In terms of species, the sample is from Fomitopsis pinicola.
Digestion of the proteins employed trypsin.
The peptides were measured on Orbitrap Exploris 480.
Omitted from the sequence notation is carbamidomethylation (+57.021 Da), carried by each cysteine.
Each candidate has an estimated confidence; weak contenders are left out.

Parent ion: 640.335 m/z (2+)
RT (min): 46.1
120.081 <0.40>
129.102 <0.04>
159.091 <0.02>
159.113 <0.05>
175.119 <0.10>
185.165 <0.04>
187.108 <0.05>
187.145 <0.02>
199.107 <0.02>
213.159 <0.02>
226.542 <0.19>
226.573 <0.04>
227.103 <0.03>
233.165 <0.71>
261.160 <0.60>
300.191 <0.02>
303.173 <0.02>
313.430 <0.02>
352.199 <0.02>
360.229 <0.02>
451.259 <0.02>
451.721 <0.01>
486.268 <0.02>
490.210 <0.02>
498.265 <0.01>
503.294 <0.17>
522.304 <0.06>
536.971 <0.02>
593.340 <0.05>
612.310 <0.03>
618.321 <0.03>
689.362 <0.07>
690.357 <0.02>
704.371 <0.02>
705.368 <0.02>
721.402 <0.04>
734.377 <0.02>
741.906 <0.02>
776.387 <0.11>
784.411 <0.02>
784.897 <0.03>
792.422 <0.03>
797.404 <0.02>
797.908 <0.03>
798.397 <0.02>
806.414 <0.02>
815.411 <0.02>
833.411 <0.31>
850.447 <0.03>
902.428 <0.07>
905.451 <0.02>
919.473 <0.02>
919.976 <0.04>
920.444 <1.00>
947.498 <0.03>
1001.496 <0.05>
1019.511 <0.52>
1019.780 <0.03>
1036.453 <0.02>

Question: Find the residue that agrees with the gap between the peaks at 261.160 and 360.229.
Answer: They sit 99.069 apart, and that matches valine (V) (residue mass 99.068).

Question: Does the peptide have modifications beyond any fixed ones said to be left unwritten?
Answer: No reportable modification.

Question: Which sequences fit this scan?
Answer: FLVSGSADNTLR (prob. 0.99)

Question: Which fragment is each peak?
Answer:
m/z 120.081: imm(F)
m/z 159.113: int(VS-CO)
m/z 175.119: y1
m/z 185.165: int(LV-CO)
m/z 187.108: int(VS)
m/z 213.159: int(LV)
m/z 233.165: a2
m/z 261.160: b2
m/z 300.191: int(LVS)
m/z 360.229: b3
m/z 451.721: y9-H2O 2+
m/z 486.268: b5-H2O
m/z 503.294: y4
m/z 618.321: y5
m/z 689.362: y6
m/z 776.387: y7
m/z 833.411: y8
m/z 902.428: y9-H2O
m/z 920.444: y9
m/z 1001.496: y10-H2O
m/z 1019.511: y10

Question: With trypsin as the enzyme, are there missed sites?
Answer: The peptide contains none.